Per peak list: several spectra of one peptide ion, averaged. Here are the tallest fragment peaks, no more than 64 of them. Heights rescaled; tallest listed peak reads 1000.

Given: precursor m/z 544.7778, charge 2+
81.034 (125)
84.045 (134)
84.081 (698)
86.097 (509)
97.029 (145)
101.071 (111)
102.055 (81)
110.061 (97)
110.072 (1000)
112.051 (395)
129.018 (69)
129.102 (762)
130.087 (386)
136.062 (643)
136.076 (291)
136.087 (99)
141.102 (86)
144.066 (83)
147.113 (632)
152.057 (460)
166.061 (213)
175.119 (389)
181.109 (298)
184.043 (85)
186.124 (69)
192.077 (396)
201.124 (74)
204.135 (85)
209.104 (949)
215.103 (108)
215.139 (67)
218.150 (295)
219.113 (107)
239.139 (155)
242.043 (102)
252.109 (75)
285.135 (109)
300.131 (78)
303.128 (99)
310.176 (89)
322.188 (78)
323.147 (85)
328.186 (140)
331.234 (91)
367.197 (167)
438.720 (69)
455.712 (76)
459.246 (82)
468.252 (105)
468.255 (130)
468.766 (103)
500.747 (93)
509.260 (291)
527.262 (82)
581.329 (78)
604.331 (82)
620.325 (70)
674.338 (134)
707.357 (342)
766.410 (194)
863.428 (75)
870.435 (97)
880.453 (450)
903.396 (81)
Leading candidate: AHNGQLTGYK, high, 99%
PTMs: none | Monoisotopic mass: 1087.5411 Da | Matched intensity: 54% | Bond coverage: 7 of 9 | Species: Escherichia coli | Stretches of unproven order: G4-Q5, L6-T7
Marked peaks:
81.034 (125) [unknown]
84.045 (134) [immonium Q-NH3]
84.081 (698) [immonium K-NH3]
86.097 (509) [immonium L/I]
97.029 (145) [unknown]
101.071 (111) [immonium Q]
102.055 (81) [unknown]
110.061 (97) [unknown]
110.072 (1000) [immonium H]
112.051 (395) [unknown]
129.018 (69) [unknown]
129.102 (762) [y1-H2O]
130.087 (386) [y1-NH3]
136.062 (643) [unknown]
136.076 (291) [immonium Y]
136.087 (99) [unknown]
141.102 (86) [unknown]
144.066 (83) [unknown]
147.113 (632) [y1]
152.057 (460) [unknown]
166.061 (213) [unknown]
175.119 (389) [unknown]
181.109 (298) [a2]
184.043 (85) [unknown]
186.124 (69) [unknown]
192.077 (396) [unknown]
201.124 (74) [unknown]
204.135 (85) [unknown]
209.104 (949) [b2]
215.103 (108) [unknown]
215.139 (67) [internal LT]
218.150 (295) [unknown]
219.113 (107) [unknown]
239.139 (155) [unknown]
242.043 (102) [unknown]
252.109 (75) [internal HN]
285.135 (109) [unknown]
300.131 (78) [internal NGQ]
303.128 (99) [unknown]
310.176 (89) [y2]
322.188 (78) [unknown]
323.147 (85) [b3]
328.186 (140) [unknown]
331.234 (91) [unknown]
367.197 (167) [y3]
438.720 (69) [unknown]
455.712 (76) [unknown]
459.246 (82) [unknown]
468.252 (105) [unknown]
468.255 (130) [unknown]
468.766 (103) [unknown]
500.747 (93) [y9-NH3++]
509.260 (291) [y9++]
527.262 (82) [unknown]
581.329 (78) [y5]
604.331 (82) [unknown]
620.325 (70) [unknown]
674.338 (134) [unknown]
707.357 (342) [unknown]
766.410 (194) [y7]
863.428 (75) [y8-NH3]
870.435 (97) [unknown]
880.453 (450) [y8]
903.396 (81) [unknown]

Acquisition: Organism(s): Escherichia coli. Fragmentation mode: HCD.